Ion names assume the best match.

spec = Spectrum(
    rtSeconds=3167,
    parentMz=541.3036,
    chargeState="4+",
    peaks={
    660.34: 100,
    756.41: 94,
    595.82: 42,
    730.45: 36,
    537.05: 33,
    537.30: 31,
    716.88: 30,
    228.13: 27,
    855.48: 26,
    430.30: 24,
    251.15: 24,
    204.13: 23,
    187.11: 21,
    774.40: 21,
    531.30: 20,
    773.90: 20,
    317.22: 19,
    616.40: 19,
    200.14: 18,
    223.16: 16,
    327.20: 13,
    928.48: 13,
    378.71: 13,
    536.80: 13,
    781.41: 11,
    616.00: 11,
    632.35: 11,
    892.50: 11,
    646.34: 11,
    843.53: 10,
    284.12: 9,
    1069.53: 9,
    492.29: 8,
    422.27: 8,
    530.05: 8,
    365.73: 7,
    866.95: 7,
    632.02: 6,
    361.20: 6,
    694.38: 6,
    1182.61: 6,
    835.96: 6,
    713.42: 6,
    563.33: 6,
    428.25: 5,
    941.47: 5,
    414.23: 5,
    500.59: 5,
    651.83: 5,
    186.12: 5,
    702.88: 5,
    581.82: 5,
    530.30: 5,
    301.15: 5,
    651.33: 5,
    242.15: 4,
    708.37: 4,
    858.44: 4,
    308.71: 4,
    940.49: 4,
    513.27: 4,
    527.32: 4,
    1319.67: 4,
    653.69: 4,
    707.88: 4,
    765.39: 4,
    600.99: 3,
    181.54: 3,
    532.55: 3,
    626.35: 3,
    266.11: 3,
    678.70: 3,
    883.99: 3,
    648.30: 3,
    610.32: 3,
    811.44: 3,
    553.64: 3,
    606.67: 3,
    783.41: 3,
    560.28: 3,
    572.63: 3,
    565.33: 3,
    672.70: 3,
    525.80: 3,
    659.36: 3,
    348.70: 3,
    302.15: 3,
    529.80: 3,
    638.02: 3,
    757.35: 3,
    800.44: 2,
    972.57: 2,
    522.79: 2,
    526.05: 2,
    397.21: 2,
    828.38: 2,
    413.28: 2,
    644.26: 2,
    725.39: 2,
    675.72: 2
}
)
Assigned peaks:
y2	204.13
y3	317.22
y4	430.30
y5	616.40
y5++	308.71
y6	730.45
y6++	365.73
y7	843.53
y7++	422.27
y8	972.57
y13++	800.44
y14++	835.96
y15++	892.50
y16+++	638.02
y17+++	675.72
b2	251.15
b4	492.29
b5	563.33
b9++	531.30
b10++	595.82
b11	1319.67
b11++	660.34
b12++	716.88
b13++	773.90
b14++	866.95
b15+++	616.00
b16+++	653.69
b17+++	672.70
y2-H2O	186.12
y2-NH3	187.11
y4-NH3	413.28
y6-NH3	713.42
y15-NH3++	883.99
b3-H2O	361.20
b11-H2O++	651.33
b12-H2O++	707.88
b12-NH3++	708.37
b13-NH3++	765.39
b14-NH3++	858.44
a2	223.16
precursor-H2O++++	536.80
precursor-NH3++++	537.05
int. LN-CO	200.14
int. LN	228.13
int. LQ	242.15
int. NK[+58.0055]	301.15
int. LNK[+58.0055]	414.23
int. LNK[+58.0055]L	527.32
precursor-NH3++++ isotope	537.30
b11-H2O++ isotope	651.83
b13++ isotope	774.40
Likeliest peptide: HLQLAIRNDEELNK[+58.0055]LLGK
Match probability: 0.75
Alternatives: other, probability 0.25
Neutral mass: 2161.185 Da

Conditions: The sample under study is from Homo sapiens. Recorded for this sample: strain: JVM2; material: nuclear protein extract; genotype: BioID2-SOX11 fusion; treatment: doxycycline 0.1 ug/mL and biotin 50 uM; time: 24 h; extract: streptavidin pull-down of biotinylated proteins. Peptides were generated by digestion with trypsin. Measured on Orbitrap Fusion Lumos (HCD).